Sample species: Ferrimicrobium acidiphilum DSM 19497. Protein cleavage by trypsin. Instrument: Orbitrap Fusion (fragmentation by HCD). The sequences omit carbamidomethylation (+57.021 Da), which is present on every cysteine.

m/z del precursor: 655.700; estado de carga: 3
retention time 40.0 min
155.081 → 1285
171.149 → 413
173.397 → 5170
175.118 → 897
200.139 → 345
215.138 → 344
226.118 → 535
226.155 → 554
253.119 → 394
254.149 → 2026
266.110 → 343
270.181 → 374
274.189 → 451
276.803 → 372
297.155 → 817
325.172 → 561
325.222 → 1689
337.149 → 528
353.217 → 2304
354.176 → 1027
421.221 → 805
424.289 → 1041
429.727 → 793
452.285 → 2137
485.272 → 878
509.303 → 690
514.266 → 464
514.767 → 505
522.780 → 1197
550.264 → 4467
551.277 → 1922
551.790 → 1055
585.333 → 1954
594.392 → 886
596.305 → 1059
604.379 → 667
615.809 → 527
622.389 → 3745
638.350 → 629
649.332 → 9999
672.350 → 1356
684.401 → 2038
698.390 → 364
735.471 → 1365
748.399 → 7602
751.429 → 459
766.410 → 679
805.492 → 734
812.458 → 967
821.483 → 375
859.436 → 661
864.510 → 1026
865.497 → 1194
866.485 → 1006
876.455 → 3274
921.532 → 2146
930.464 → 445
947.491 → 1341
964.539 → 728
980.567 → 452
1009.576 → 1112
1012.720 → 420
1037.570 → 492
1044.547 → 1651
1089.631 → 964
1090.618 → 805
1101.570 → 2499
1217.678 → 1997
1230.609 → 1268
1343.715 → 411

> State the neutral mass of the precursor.
Neutral mass = 3 × (m/z − 1.00728) = 1964.078 Da.

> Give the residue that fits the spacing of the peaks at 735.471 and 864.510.
The peaks are 129.039 apart, matching glutamate (E) with residue mass 129.043.

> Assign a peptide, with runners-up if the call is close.
#1 GPVVVGIIEGPAQVVEM(+15.99)VR (prob. 99%)

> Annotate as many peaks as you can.
b2 at 155.08, y1 at 175.12, internal GPA at 226.12, a3 at 226.16, b3 at 254.15, internal VGI at 270.18, y2 at 274.19, internal PAQ at 297.16, y5^2 at 325.17, a4 at 325.22, b4 at 353.22, internal GPAQ at 354.18, y3 at 421.22, a5 at 424.29, y7-H2O^2 at 429.73, b5 at 452.29, b6 at 509.30, y9-NH3^2 at 514.27, y9-NH3^2 13C at 514.77, y9^2 at 522.78, y4 at 550.26, y5-CH4SO at 585.33, a7 at 594.39, b7-H2O at 604.38, y11^2 at 615.81, b7 at 622.39, y5 at 649.33, y12^2 at 672.35, y6-CH4SO at 684.40, b8 at 735.47, y6 at 748.40, y7-CH4SO at 812.46, y7-NH3 at 859.44, b9 at 864.51, y7 at 876.46, b10 at 921.53, y8-NH3 at 930.46, y8 at 947.49, y10-CH4SO at 1037.57, y9 at 1044.55, b12 at 1089.63, y10 at 1101.57, b13 at 1217.68, y11 at 1230.61

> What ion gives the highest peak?
The signal at m/z 649.332 is annotated y5: the last 5 residues (VEMVR), charge 1+.

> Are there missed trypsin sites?
Count: 0.

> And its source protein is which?
Nucleoside diphosphate kinase (ndk, A0A0D8FYY3), residues 68 to 86.